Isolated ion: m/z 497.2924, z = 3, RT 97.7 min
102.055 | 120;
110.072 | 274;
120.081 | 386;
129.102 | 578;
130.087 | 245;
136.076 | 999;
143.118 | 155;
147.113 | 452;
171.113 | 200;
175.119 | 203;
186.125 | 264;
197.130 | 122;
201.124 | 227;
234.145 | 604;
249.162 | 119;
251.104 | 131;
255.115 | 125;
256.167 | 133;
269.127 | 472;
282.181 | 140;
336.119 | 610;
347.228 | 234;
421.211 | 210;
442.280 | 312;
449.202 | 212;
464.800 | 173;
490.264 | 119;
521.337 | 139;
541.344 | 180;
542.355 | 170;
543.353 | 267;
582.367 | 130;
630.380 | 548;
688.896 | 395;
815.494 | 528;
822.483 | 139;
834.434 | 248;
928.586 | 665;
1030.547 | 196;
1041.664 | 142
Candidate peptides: {"IGDYILK[Carbamidomethyl]SPVLSK": "90%"}
Calculated monoisotopic mass: 1488.8552 Da; Share of listed intensity explained: 67%; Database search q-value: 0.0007; Protein match: Cytochrome b-c1 complex subunit 7, mitochondrial (QCR7, P00128); Protein positions: 11-23
Ions assigned: 129.102 y1-H2O+, 130.087 y1-NH3+, 136.076 imm Y, 143.118 a2+, 147.113 y1+, 171.113 b2+, 197.130 internal PV, 201.124 internal LS, 234.145 y2+, 336.119 internal GDY, 347.228 y3+, 421.211 a4+, 449.202 b4+, 464.800 y8++, 521.337 y9++, 543.353 y5+, 630.380 y6+, 688.896 y12++, 815.494 y7+, 928.586 y8+, 1041.664 y9+

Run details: Organism(s): Saccharomyces cerevisiae. Conditions of this sample: material: mitochondria. Proteolysis: trypsin. The measurements were made on Orbitrap Exploris 480.